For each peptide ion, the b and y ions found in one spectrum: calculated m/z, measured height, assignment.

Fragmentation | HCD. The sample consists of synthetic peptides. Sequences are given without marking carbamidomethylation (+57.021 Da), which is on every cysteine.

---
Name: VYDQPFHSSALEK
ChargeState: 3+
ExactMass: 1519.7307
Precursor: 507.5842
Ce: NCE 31
mass_to_charge: [147.113,263.139,317.674,386.203,389.239,459.738,460.277,531.238,547.309,572.293,603.277,629.807,634.341,711.338,771.400,918.468,1015.521,1132.506]
h: [100.00,21.88,1.45,28.03,4.41,6.74,9.41,1.14,8.82,10.14,6.22,49.90,38.21,63.09,32.30,12.41,70.31,0.68]
annotation: ["y1+","b2+","y6++","y7++","y3+","y8++","y4+","b9++","y5+","y10++","b5+","y11++","y6+","y12++","y7+","y8+","y9+","b10+"]

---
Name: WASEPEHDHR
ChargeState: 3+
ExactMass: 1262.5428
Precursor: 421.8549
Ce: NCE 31
mass_to_charge: [156.593,175.119,214.106,258.124,282.635,312.178,345.156,347.157,395.683,427.205,460.204,503.720,539.239,564.264,693.306,790.359,919.402,1006.434]
h: [0.94,31.49,3.52,9.91,20.12,86.47,1.51,1.52,100.00,14.43,2.93,18.13,35.84,21.00,8.42,45.09,2.33,0.40]
annotation: ["y2++","y1+","y3++","b2+","y4++","y2+","b3+","y5++","y6++","y3+","y7++","y8++","y9++","y4+","y5+","y6+","y7+","y8+"]

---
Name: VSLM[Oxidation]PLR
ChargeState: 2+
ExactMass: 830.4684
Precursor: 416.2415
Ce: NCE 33
mass_to_charge: [175.119,187.108,288.203,300.192,385.256,532.291,645.375,732.407]
h: [100.00,7.43,2.36,1.73,31.81,14.55,5.41,13.15]
annotation: ["y1+","b2+","y2+","b3+","y3+","y4+","y5+","y6+"]

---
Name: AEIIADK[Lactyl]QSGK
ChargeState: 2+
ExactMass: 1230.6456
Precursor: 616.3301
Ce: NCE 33
mass_to_charge: [147.113,201.087,204.134,291.166,314.171,367.688,403.206,419.225,427.255,459.748,498.292,619.341,734.368,805.405,918.489,1031.573]
h: [6.37,64.40,3.78,13.12,34.62,0.56,1.66,9.75,3.32,2.36,0.49,20.29,30.74,100.00,59.91,23.54]
annotation: ["y1+","b2+","y2+","y3+","b3+","y6++","y7++","y4+","b4+","y8++","b5+","y5+","y6+","y7+","y8+","y9+"]

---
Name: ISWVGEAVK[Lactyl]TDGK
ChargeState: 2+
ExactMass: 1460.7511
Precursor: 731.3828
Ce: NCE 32
mass_to_charge: [147.113,201.123,204.134,319.161,387.203,420.209,460.240,486.271,572.306,620.325,631.325,672.335,719.393,790.430,919.473,976.495,1042.557,1075.563,1261.642,1348.674]
h: [30.10,21.62,16.54,7.39,27.39,21.00,8.36,6.03,3.52,22.44,11.43,3.09,13.76,23.46,17.18,100.00,0.58,43.24,2.60,4.50]
annotation: ["y1+","b2+","y2+","y3+","b3+","y4+","y8++","b4+","b10++","y5+","y11++","b6+","y6+","y7+","y8+","y9+","b9+","y10+","y11+","y12+"]

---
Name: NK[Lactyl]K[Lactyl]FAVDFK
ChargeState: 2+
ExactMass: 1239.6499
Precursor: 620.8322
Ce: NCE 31
mass_to_charge: [147.113,294.181,315.166,367.198,409.208,463.753,508.277,515.282,547.779,563.811,579.314,662.351,726.382,733.388,832.456,926.498,947.483,1126.614]
h: [78.12,100.00,75.39,8.89,42.75,2.98,24.16,38.53,2.91,10.61,58.74,13.49,69.97,9.91,4.04,67.48,3.73,3.46]
annotation: ["y1+","y2+","b2+","b5++","y3+","y7++","y4+","b3+","b8++","y8++","y5+","b4+","y6+","b5+","b6+","y7+","b7+","y8+"]

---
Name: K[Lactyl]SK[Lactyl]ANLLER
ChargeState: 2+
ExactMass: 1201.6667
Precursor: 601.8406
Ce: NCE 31
mass_to_charge: [175.119,288.155,304.162,393.721,417.246,458.267,488.271,501.783,530.330,559.309,644.373,673.352,715.410,786.436,899.520,915.526,1002.558]
h: [43.38,33.23,27.12,1.90,30.42,10.57,39.09,3.67,20.42,8.87,47.46,6.93,83.98,4.65,1.47,76.81,100.00]
annotation: ["y1+","b2+","y2+","b6++","y3+","y7++","b3+","y8++","y4+","b4+","y5+","b5+","y6+","b6+","b7+","y7+","y8+"]

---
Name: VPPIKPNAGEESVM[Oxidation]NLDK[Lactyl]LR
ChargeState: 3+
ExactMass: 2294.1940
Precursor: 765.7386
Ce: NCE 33
mass_to_charge: [175.119,197.128,288.203,294.181,407.265,488.319,489.258,535.360,538.792,566.803,603.346,610.320,716.430,733.371,817.493,830.473,880.928,944.975,977.508,1003.557,1050.044,1076.577,1098.570,1132.600,1163.609,1219.632,1292.651,1318.700,1421.694,1478.716,1549.753,1760.848]
h: [44.92,62.70,25.93,14.51,6.41,53.08,10.60,3.05,4.94,3.85,88.33,8.67,42.02,1.51,2.17,100.00,22.61,19.03,90.23,7.60,53.12,16.81,10.30,7.47,23.23,16.27,11.79,5.91,2.93,7.43,4.45,22.09]
annotation: ["y1+","b2+","y2+","b3+","b4+","y3+","y7++","b5+","y8++","b11++","y4+","b12++","y5+","b14++","b8+","y6+","y15++","y16++","y7+","b10+","y18++","y8+","y19++","b11+","y9+","b12+","y10+","b13+","y11+","y12+","y13+","y15+"]

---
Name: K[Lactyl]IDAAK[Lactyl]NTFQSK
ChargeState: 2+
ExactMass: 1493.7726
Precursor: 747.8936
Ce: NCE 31
mass_to_charge: [147.113,234.145,314.207,362.203,386.216,429.234,462.743,493.761,500.271,509.272,533.780,567.295,571.309,610.320,724.362,771.425,924.479,995.516,1066.553,1181.580,1294.664]
h: [28.54,23.25,47.34,25.93,0.76,48.46,3.67,2.44,9.86,21.35,1.79,2.20,7.25,24.11,25.51,1.92,32.67,29.54,15.34,100.00,17.63]
annotation: ["y1+","y2+","b2+","y3+","b6++","b3+","y7++","b8++","b4+","y4+","y9++","b9++","b5+","y5+","y6+","b6+","y7+","y8+","y9+","y10+","y11+"]

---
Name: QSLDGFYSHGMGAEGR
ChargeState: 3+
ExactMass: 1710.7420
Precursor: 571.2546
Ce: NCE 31
mass_to_charge: [175.119,216.098,232.140,245.124,329.182,361.183,407.685,432.220,451.201,489.242,518.230,532.733,606.267,620.282,634.777,648.299,677.304,692.291,740.812,748.833,792.349,814.362,901.394,1064.458]
h: [56.35,18.03,42.75,9.48,38.75,11.00,72.36,10.53,35.23,44.63,2.45,32.06,14.32,29.10,92.63,0.83,100.00,74.90,1.30,14.87,16.39,48.07,31.10,15.86]
annotation: ["y1+","b2+","y2+","y5++","b3+","y3+","y8++","y4+","y9++","y5+","b9++","y10++","y11++","y6+","y12++","b6+","y7+","y13++","b14++","y14++","y15++","y8+","y9+","y10+"]

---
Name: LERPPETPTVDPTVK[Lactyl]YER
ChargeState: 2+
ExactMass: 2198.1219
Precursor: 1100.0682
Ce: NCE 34
mass_to_charge: [175.119,399.235,722.383,900.954,964.510,1079.537,1235.627,1376.706,1800.901]
h: [20.12,29.74,8.21,8.33,100.00,5.73,78.47,7.48,11.68]
annotation: ["y1+","b3+","b6+","y15++","y7+","y8+","b11+","y11+","y15+"]

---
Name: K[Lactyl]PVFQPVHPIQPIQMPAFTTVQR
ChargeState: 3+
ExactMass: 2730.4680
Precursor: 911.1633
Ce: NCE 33
mass_to_charge: [175.119,298.176,303.178,397.245,402.246,460.253,503.279,544.313,551.806,604.341,608.348,672.372,672.377,694.871,720.904,751.410,769.424,777.446,822.447,841.475,863.969,868.493,919.500,932.499,1005.552,1030.559,1050.540,1102.604,1168.123,1178.599,1215.688,1217.657,1266.183,1291.683,1343.747,1388.735,1516.794,1629.878,1681.942,1726.931]
h: [11.87,16.16,2.47,48.90,1.73,7.05,20.54,10.49,3.51,7.31,6.96,45.87,45.87,2.59,3.22,11.85,4.19,8.44,9.63,5.17,3.01,12.45,100.00,4.84,23.33,9.84,31.08,2.02,8.52,35.08,7.54,5.82,5.65,9.58,14.43,71.92,11.47,1.93,1.42,19.65]
annotation: ["y1+","b2+","y2+","b3+","y3+","y8++","b8++","b4+","b9++","y5+","b10++","b5+","b11++","y12++","b12++","y6+","b6+","b13++","y7+","b14++","y15++","b7+","y8+","y16++","b8+","y18++","y9+","b9+","y20++","y10+","b10+","y21++","y22++","y11+","b11+","y12+","y13+","y14+","b14+","y15+"]

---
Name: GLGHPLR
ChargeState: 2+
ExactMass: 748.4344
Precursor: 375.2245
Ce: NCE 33
mass_to_charge: [171.113,175.119,228.134,385.256]
h: [35.96,100.00,22.31,26.73]
annotation: ["b2+","y1+","b3+","y3+"]